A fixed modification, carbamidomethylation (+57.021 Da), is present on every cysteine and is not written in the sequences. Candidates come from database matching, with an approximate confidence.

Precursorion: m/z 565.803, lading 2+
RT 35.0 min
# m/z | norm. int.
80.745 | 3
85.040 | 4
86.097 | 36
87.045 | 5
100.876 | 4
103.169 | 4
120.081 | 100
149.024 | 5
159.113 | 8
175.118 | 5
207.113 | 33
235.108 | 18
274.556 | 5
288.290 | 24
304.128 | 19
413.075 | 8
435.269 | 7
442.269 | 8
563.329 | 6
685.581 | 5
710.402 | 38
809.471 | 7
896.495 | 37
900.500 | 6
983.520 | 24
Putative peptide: FSSVFQFLR
Certainty: 99%
Next best: none
Mods: none
Protein: 3-hydroxyisobutyrate dehydrogenase, mitochondrial (HIBADH, P31937)
Location: 323-331
Species: Homo sapiens
Precursor neutral mass: 1129.591 Da
Order not shown by the fragments: F7-L8
Marked peaks:
175.118  y1
435.269  y3
563.329  y4
710.402  y5
809.471  y6
896.495  y7
983.520  y8
235.108  b2
304.128  b3-H2O
207.113  a2
86.097  L/I immonium
120.081  F immonium

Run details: Sample source (organism): Homo sapiens. Recorded for this sample: run type: fraction series; strain: Hep3B; material: cells; health: hepatocellular carcinoma; method: Q Exactive, data-dependent LC-MS/MS; fraction: fraction 22. Fragmentation method: HCD.